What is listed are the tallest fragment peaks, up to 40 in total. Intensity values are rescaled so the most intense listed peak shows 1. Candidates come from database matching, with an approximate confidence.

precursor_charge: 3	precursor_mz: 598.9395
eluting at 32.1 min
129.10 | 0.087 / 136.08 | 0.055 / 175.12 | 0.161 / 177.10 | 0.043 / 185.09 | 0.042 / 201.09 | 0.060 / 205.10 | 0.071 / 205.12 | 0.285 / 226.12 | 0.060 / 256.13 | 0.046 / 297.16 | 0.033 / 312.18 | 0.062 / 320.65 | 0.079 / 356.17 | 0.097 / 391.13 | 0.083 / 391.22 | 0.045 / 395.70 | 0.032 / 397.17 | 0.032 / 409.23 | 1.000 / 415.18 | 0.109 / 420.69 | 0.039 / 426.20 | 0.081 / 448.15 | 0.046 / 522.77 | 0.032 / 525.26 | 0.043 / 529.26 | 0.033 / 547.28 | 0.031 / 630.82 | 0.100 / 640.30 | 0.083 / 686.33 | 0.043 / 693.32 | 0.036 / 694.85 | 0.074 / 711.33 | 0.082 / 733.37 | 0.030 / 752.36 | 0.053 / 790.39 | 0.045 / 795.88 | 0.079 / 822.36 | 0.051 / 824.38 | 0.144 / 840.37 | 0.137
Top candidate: unknown
Observed mass: 1793.797 Da

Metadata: The sample originates from Homo sapiens. The sample: strain: HEK293; material: cell lysate; extract: GFP-Trap affinity pull-down. Cleavage enzyme: trypsin. Instrument: Q Exactive HF-X (fragmentation by HCD).